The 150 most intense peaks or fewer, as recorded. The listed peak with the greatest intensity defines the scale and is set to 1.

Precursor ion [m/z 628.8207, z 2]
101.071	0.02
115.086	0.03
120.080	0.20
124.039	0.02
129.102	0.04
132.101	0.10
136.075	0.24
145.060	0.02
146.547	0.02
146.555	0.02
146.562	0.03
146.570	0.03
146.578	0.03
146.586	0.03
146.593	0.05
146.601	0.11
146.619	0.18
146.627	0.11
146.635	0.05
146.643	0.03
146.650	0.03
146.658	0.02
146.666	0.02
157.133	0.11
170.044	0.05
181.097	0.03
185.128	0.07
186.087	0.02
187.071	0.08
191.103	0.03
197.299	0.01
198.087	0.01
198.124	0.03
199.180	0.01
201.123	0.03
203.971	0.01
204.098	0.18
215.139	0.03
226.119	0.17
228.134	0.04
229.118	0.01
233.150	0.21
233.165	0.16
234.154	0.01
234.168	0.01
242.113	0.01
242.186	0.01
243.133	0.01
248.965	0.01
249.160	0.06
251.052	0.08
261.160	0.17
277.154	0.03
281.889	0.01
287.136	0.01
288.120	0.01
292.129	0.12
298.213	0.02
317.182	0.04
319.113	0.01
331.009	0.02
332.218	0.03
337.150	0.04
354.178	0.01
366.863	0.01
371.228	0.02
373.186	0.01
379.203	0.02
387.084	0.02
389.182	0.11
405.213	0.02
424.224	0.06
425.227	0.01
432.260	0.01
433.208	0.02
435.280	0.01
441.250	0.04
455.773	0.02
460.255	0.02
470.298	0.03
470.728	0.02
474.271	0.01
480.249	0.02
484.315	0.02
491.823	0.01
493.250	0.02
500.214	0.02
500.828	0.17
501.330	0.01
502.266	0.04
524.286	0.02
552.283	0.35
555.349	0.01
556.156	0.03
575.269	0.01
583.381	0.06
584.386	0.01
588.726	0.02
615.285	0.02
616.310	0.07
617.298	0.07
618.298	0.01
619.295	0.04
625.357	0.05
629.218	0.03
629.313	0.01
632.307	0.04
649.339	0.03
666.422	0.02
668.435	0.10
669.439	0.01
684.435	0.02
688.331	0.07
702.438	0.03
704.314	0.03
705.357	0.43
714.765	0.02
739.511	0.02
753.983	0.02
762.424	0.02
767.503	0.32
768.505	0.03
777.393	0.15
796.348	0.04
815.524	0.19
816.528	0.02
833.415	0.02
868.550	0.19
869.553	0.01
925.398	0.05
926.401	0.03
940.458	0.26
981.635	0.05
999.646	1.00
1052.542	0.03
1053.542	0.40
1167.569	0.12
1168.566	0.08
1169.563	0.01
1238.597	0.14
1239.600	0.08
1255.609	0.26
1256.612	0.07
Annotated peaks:
  204.098 y2
  317.182 y3
  480.249 y4
  705.357 y6
  833.415 y7
  261.160 b2
  424.224 b3
  552.283 b4
  649.339 b5
  777.393 b6
  940.458 b7
  1053.542 b8
  186.087 y2-18
  187.071 y2-17
  688.331 y6-17
  632.307 b5-17
  233.165 a2
  524.286 a4
  354.178 int. QPQ
  389.182 int. YQP
  405.213 int. LYQ
  502.266 int. LYQP
  616.310 int. PQYLN
  101.071 imm Q
  120.080 imm F
  136.075 imm Y
  234.168 a2 13C
  425.227 b3 13C
Plausible peptides:
  FLYQPQYLNA 0.99
Modifications: none | Precursor mass error: +2.5 ppm | Cleavages seen: 7 of 9 | Organism: Homo sapiens | Neutral mass: 1255.627 Da

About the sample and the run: The sample was sourced from Homo sapiens. Experimental condition: run type: fraction series; strain: SK-N-MC expressing HLA-A*02:01; material: cells; health: Ewing sarcoma; treatment: untreated; extract: HLA class I peptides (bb7.2 immunoprecipitation); fraction: 3. The experiment did not involve protease digestion of the sample. The mass spectrometer used for acquisition was Orbitrap Fusion.